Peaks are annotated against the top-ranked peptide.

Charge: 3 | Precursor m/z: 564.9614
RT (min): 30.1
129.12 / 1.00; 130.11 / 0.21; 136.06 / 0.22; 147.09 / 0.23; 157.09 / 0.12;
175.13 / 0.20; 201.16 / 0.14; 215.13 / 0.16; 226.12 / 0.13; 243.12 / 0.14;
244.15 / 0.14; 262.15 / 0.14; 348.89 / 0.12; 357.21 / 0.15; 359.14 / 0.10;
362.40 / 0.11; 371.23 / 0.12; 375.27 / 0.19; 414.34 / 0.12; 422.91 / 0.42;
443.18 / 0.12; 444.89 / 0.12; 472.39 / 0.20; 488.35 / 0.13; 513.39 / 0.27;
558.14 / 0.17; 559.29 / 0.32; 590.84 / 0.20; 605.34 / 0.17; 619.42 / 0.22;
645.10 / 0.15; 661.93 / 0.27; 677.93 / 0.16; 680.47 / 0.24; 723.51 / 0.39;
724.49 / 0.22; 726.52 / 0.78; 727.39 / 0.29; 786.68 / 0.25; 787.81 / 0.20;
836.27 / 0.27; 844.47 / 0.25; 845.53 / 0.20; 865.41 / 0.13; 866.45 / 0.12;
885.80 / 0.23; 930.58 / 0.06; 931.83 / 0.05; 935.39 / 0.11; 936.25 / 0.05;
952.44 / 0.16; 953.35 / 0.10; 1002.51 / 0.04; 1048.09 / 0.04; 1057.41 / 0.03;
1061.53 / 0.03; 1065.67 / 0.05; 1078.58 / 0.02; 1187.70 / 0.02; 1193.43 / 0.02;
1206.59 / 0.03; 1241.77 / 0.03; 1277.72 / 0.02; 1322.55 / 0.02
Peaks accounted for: y1 (147.09), y2 (262.15), y3 (375.27), y4 (488.35), y5 (619.42), y7 (865.41), y8 (952.44), y9 (1065.67), y10 (1193.43), y11 (1322.55), y11(2+) (661.93), b2 (243.12), b3 (371.23), b9(3+) (359.14), y1-H2O (129.12), y3-H2O (357.21), b2-NH3 (226.12), b6-H2O (723.51), b9-NH3 (1057.41), b10-H2O (1187.70), a2 (215.13), b8(2+) or a4 (472.39), prec-H2O(3+) (559.29), b6-H2O iso1 (724.49), y8 iso1 (953.35)
Rank 1: KNKEQLSDMMILDK, 0.99
Calculated monoisotopic mass: 1691.8586 Da; Error: +2.2 ppm; Share of listed intensity explained: 42%; Backbone bonds with an ion: 11 of 13; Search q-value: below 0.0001; Organism: Mus musculus

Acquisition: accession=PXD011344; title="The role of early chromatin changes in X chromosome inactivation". organism=Mus musculus. Nuclear extracts, anti-FLAG M2 magnetic bead IP, on-bead trypsin/LysC digestion, C18 StageTip desalting; nano-LC on 50 cm C18 column, 100 min gradient, Orbitrap Fusion with HCD fragmentation and ion trap MS2; label-free quantification. Experimental condition: strain: TX1072 female embryonic stem cell line or derived clone; material: embryonic stem cell nuclear extract; extract: anti-FLAG immunoprecipitation, on-bead digest. Proteins were subjected to digestion with trypsin. The peptide ions were fragmented by HCD; the mass spectrometer was Orbitrap Fusion. MS2 resolution: low (0.5 m/z tolerance).